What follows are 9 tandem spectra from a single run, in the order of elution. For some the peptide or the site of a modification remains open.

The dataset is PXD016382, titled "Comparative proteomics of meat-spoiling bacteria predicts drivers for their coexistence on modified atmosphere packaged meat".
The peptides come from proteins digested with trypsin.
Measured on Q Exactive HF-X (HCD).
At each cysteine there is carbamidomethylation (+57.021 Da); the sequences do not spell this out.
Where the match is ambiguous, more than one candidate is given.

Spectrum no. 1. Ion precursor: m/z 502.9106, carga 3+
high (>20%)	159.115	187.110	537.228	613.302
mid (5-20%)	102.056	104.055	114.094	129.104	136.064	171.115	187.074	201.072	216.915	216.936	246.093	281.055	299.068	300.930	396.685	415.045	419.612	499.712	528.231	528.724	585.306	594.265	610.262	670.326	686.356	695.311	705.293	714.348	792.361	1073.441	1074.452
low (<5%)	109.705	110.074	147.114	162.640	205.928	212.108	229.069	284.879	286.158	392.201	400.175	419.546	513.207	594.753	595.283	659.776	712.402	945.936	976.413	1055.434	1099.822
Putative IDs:
- ERPTETPTSDNMK as its M+1 isotope 0.99
From protein: Aryl-phospho-beta-d-glucosidase (bglH, A0A2X0QLW6)
Residues whose order the peaks leave open: E1-R2, P3-E5, S9-D10, N11-M12
Ion assignments: 102.056 (a1); 104.055 (M immonium); 129.104 (y1-H2O); 147.114 (y1); 286.158 (b2); 392.201 (y3); 396.685 (y7 2+); 585.306 (a5); 594.265 (y5); 595.283 (b5-H2O); 613.302 (b5); 686.356 (a6); 695.311 (y6); 714.348 (b6); 792.361 (y7)

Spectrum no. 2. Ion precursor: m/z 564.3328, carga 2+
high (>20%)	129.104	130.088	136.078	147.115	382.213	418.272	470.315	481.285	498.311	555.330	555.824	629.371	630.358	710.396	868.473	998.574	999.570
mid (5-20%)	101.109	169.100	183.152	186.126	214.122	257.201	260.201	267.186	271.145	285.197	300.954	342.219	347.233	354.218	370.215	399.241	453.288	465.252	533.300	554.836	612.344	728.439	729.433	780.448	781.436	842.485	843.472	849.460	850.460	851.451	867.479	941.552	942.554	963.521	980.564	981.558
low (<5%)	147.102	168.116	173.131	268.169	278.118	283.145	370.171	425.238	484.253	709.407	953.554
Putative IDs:
- KGVNVPN[Deamidated]ASIK 0.95
From protein: Pyruvate kinase (pyk, A0A1D2LXA8)
Residues whose order the peaks leave open: none
Ion assignments: 101.109 (a1); 129.104 (y1-H2O); 130.088 (y1-NH3); 147.115 (y1); 168.116 (b2-H2O); 169.100 (b2-NH3); 186.126 (b2); 214.122 (internal VN); 257.201 (a3); 260.201 (y2); 267.186 (b3-H2O); 268.169 (b3-NH3); 271.145 (internal GVN); 285.197 (b3); 347.233 (y3); 370.215 (internal GVNV); 382.213 (b4-NH3); 399.241 (b4); 418.272 (y4); 470.315 (a5); 481.285 (b5-NH3); 498.311 (b5); 533.300 (y5); 555.330 (precursor-H2O 2+); 555.824 (precursor-NH3 2+); 612.344 (y6-H2O); 630.358 (y6); 710.396 (b7); 729.433 (y7); 781.436 (b8); 843.472 (y8); 850.460 (b9-H2O); 851.451 (b9-NH3); 868.473 (b9); 942.554 (y9); 953.554 (a10); 981.558 (b10); 999.570 (y10)

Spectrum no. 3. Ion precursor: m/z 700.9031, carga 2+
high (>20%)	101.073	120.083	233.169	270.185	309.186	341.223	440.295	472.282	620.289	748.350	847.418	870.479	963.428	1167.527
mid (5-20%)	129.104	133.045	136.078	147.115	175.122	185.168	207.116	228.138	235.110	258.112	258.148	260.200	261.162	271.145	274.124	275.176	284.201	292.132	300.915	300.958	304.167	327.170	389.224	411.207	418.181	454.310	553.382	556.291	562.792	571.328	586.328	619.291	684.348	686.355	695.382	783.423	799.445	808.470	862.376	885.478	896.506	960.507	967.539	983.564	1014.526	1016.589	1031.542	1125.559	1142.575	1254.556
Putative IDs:
- VGIVAIVQPGGSM[Oxidation]R as its M+1 isotope 0.75
- VGIVAIVQP[Oxidation]GGSMR as its M+1 isotope 0.25
The doubt is over which residue is modified.
From protein: Bifunctional purine biosynthesis protein PurH (purH, A0A2X0QCJ1)
Ion assignments under the best match: 101.073 (Q immonium); 129.104 (a2); 175.122 (y1); 270.185 (b3); 440.295 (b5); 553.382 (b6); 556.291 (y6-CH4SO); 620.289 (y6); 684.348 (y7-CH4SO); 748.350 (y7); 783.423 (y8-CH4SO); 847.418 (y8); 896.506 (y9-CH4SO); 960.507 (y9); 967.539 (y10-CH4SO); 1014.526 (y10-NH3); 1031.542 (y10)

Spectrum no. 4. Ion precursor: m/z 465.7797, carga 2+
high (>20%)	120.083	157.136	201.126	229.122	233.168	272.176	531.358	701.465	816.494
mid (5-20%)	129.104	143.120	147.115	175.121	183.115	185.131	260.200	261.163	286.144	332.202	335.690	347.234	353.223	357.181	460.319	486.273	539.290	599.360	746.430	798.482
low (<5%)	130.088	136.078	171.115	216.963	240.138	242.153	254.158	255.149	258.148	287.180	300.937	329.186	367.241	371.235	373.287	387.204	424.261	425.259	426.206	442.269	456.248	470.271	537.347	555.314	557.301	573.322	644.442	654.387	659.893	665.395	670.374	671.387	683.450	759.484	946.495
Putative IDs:
- ALFIVDPR 0.99
From protein: Small ribosomal subunit protein uS2 (rpsB, A0A1D2K665)
Residues whose order the peaks leave open: A1-L2
Ion assignments: 120.083 (F immonium); 157.136 (a2); 175.121 (y1); 185.131 (b2); 255.149 (y2-NH3); 272.176 (y2); 332.202 (b3); 387.204 (y3); 486.273 (y4); 599.360 (y5); 746.430 (y6)

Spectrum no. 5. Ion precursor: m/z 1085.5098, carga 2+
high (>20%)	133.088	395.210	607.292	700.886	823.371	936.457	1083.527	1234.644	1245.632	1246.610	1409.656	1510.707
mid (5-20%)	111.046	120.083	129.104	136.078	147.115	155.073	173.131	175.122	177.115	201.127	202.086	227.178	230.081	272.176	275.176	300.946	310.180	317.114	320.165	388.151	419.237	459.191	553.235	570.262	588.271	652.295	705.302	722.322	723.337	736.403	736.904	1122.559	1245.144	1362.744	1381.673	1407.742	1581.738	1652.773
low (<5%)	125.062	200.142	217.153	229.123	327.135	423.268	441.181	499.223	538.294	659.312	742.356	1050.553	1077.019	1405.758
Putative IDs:
- DINDGCIM[Oxidation]PSITIAFDDQK as its M+1 isotope 0.75
- DIN[Deamidated]DGCIM[Oxidation]PSITIAFDDQK 0.10
A deamidated peptide is hard to tell from a heavier isotope of the unmodified one.
From protein: DUF262 domain-containing protein (CNY62_09885, A0A291KHV5)
Ion assignments under the best match: 120.083 (F immonium); 129.104 (y1-H2O); 147.115 (y1); 201.127 (a2); 229.123 (b2); 275.176 (y2); 652.295 (y5); 723.337 (y6); 1050.553 (y9); 1234.644 (y11); 1381.673 (y12)

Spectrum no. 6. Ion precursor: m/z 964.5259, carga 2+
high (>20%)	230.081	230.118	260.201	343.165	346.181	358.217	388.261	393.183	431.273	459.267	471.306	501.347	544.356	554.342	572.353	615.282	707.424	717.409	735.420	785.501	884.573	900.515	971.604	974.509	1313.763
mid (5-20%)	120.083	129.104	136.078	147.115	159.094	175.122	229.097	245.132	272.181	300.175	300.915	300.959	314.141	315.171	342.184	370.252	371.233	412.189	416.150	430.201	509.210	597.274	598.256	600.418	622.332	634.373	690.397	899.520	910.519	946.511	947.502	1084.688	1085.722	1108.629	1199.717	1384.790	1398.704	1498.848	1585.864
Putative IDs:
- NN[Deamidated]LSNANDLSVGQVLQLK 0.55
- N[Deamidated]NLSNANDLSVGQVLQLK 0.40
The doubt is over which residue is modified.
Ion assignments under the best match: 129.104 (y1-H2O); 147.115 (y1); 230.081 (b2); 260.201 (y2); 315.171 (a3); 343.165 (b3); 370.252 (y3-H2O); 371.233 (y3-NH3); 388.261 (y3); 412.189 (b4-H2O); 430.201 (b4); 501.347 (y4); 597.274 (b6-H2O); 598.256 (b6-NH3); 600.418 (y5); 615.282 (b6); 785.501 (y7); 884.573 (y8); 971.604 (y9); 1084.688 (y10); 1199.717 (y11); 1313.763 (y12); 1384.790 (y13); 1498.848 (y14); 1585.864 (y15)

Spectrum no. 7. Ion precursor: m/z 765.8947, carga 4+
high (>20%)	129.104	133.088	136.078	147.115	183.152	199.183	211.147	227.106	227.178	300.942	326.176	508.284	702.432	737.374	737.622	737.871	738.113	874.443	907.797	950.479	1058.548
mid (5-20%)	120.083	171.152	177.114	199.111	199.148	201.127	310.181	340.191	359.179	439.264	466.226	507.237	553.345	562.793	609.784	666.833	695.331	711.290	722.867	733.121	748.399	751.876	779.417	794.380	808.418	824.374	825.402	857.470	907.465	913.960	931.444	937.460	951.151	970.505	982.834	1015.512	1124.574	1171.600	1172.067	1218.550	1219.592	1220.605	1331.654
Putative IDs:
- LPEVFANMKEDDLLIITADHGNDPTYK as its M+1 isotope 0.90
From protein: Phosphopentomutase (deoB, A0A1D2KBN2)
Residues whose order the peaks leave open: F5-K9, E10-D12, T17-D19, G21-D23, P24-T25
Ion assignments: 120.083 (F immonium); 129.104 (y1-H2O); 136.078 (Y immonium); 147.115 (y1); 183.152 (a2); 211.147 (b2); 310.181 (y2); 326.176 (internal PEV); 340.191 (b3); 439.264 (b4); 466.226 (y8 2+); 508.284 (y4); 609.784 (y11 2+); 695.331 (b12 2+); 722.867 (y13 2+); 737.374 (y26 4+); 737.622 (y26 4+ 13C); 737.871 (y26 4+ 13C2); 751.876 (b13 2+); 779.417 (y14 2+); 794.380 (y7); 808.418 (b14 2+); 874.443 (y23 3+); 907.465 (y24 3+); 907.797 (y24 3+ 13C); 931.444 (y8); 950.479 (y25 3+); 982.834 (y26 3+); 1015.512 (y18 2+); 1218.550 (y11); 1331.654 (y12)

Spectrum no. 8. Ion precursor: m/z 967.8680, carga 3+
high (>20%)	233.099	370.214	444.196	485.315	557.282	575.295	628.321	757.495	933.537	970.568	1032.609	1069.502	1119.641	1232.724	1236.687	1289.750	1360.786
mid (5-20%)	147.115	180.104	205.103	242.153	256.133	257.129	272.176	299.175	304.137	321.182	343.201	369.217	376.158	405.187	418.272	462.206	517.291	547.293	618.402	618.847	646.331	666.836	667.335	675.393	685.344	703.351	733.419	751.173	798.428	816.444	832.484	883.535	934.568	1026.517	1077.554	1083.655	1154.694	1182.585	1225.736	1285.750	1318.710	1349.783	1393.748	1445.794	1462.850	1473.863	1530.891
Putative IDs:
- NAIAFIATHSPIIIQQLPSESVYEMK as its M+1 isotope 0.85
From protein: Endonuclease GajA/Old nuclease/RecF-like AAA domain-containing protein (CNY62_01350, A0A1D2LT89)
Residues whose order the peaks leave open: A2-I3, I6-I12, P18-M25
Ion assignments: 147.115 (y1); 299.175 (b3); 370.214 (b4); 517.291 (b5); 618.847 (b12 2+); 675.393 (b13 2+); 1069.502 (y9); 1182.585 (y10); 1236.687 (b12); 1349.783 (b13); 1393.748 (y25 2+); 1462.850 (b14)

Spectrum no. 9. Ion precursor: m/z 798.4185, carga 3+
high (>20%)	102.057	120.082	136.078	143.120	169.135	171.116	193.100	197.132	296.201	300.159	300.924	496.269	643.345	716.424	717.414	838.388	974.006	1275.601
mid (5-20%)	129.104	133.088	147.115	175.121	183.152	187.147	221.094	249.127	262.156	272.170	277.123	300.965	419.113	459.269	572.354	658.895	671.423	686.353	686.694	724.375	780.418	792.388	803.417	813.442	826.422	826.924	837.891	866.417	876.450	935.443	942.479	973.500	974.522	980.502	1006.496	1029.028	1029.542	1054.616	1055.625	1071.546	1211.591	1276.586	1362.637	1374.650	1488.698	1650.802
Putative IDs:
- GLEFPVVYLVGM[Oxidation]EEGIFPHSR as its M+1 isotope 0.99
From protein: ATP-dependent DNA helicase (pcrA, A0A2X0S2N2)
Residues whose order the peaks leave open: G1-L2, P5-V6, Y8-L9, G11-M12, G15-F17, P18-H19
Ion assignments: 102.057 (E immonium); 120.082 (F immonium); 136.078 (Y immonium); 143.120 (a2); 169.135 (internal PV-CO); 171.116 (b2); 175.121 (y1); 197.132 (internal PV); 249.127 (internal EF-CO); 262.156 (y2); 277.123 (internal EF); 296.201 (internal PVV); 300.159 (b3); 496.269 (y4); 572.354 (internal PVVYL); 643.345 (b6); 671.423 (internal PVVYLV); 792.388 (precursor-NH3 3+); 813.442 (y7); 866.417 (y15-H2O 2+); 942.479 (y8); 973.500 (y17 2+); 974.006 (y17 2+ 13C); 1071.546 (y9); 1211.591 (y11-CH4SO); 1275.601 (y11); 1374.650 (y12); 1650.802 (y14)